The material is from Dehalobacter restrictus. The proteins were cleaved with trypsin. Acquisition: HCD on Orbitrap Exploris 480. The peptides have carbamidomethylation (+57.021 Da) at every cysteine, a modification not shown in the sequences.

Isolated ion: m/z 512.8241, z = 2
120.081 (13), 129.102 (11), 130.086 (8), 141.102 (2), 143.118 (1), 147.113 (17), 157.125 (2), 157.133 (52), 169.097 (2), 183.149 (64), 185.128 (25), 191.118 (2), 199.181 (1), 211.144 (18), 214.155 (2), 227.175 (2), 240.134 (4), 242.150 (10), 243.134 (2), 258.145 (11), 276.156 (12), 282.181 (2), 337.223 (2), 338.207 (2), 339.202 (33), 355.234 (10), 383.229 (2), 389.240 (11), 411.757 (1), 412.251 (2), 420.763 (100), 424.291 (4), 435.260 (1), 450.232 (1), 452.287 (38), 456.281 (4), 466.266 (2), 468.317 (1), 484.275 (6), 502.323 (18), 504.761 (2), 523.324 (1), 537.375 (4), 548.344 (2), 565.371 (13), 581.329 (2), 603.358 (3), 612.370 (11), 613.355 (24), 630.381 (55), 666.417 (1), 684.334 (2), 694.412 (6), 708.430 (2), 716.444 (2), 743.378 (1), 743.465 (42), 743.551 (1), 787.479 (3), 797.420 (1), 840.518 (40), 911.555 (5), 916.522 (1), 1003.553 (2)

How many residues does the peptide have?
Its length is 9 residues.

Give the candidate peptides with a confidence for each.
LAPIQLIEK
Est. probability: 0.99

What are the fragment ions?
m/z 129.10: y1-H2O
m/z 130.09: y1-NH3
m/z 141.10: AP-CO internal
m/z 147.11: y1
m/z 157.13: a2
m/z 169.10: AP internal
m/z 183.15: PI-CO internal
m/z 185.13: b2
m/z 199.18: LI-CO internal
m/z 211.14: PI internal
m/z 214.16: IQ-CO internal
m/z 227.18: LI internal
m/z 242.15: IQ internal
m/z 243.13: IE internal
m/z 258.15: y2-H2O
m/z 276.16: y2
m/z 282.18: b3
m/z 339.20: PIQ internal
m/z 355.23: IQL internal
m/z 389.24: y3
m/z 411.76: y7-H2O^2
m/z 412.25: y7-NH3^2
m/z 420.76: y7^2
m/z 452.29: PIQL internal
m/z 456.28: y8^2
m/z 468.32: IQLI internal
m/z 484.28: QLIE internal
m/z 502.32: y4
m/z 523.32: b5
m/z 565.37: PIQLI internal
m/z 612.37: y5-H2O
m/z 613.36: y5-NH3
m/z 630.38: y5
m/z 694.41: PIQLIE internal
m/z 743.47: y6
m/z 840.52: y7
m/z 911.56: y8

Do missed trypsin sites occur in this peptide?
None were missed.

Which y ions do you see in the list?
y1, y2, y3, y4, y5, y6, y7 and y8.

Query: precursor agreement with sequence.
By calculation the m/z is 512.8237, which means an error of +0.8 ppm.